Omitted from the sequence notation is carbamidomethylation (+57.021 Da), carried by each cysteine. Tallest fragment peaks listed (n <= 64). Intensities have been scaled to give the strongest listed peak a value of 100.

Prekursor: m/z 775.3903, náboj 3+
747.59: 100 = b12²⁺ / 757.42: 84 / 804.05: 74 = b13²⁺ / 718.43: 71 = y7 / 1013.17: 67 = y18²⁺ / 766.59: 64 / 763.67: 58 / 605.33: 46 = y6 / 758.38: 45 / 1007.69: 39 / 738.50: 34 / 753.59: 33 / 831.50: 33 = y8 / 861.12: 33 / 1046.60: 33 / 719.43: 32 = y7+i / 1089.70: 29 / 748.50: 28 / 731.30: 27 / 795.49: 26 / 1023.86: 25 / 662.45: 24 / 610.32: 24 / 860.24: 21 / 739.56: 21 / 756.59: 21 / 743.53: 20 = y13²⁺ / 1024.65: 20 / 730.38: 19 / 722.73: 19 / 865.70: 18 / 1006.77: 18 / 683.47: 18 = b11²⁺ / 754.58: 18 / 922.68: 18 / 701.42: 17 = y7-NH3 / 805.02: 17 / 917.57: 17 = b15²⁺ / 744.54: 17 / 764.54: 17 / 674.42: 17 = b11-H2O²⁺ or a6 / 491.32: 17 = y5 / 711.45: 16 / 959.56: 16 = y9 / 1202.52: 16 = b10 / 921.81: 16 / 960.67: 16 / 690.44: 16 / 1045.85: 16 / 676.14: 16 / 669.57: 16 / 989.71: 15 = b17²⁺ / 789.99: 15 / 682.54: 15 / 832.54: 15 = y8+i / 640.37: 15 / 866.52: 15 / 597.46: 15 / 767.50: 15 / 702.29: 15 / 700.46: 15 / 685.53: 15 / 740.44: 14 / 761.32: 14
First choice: IWTEDGHSYIYQLLNSGLSK
Conf.: 99%
Alternative assignments: nothing close
Modified residues: none
Elemental formula: C106H158N26O33
Share of listed intensity explained: 35%
Backbone bonds with an ion: 9 of 19
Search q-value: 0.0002
Order not fixed by the main ion series: I1-W2, T3-H7, S8-I10, S16-G17, L18-K20

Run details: Experimental condition: run type: standard; material: synthetic tryptic peptide pool. Mass spectrometer: Orbitrap Fusion ETD. Fragmentation method: CID. The fragment scans are low resolution (about ±0.5 m/z). Origin: chemical peptide synthesis.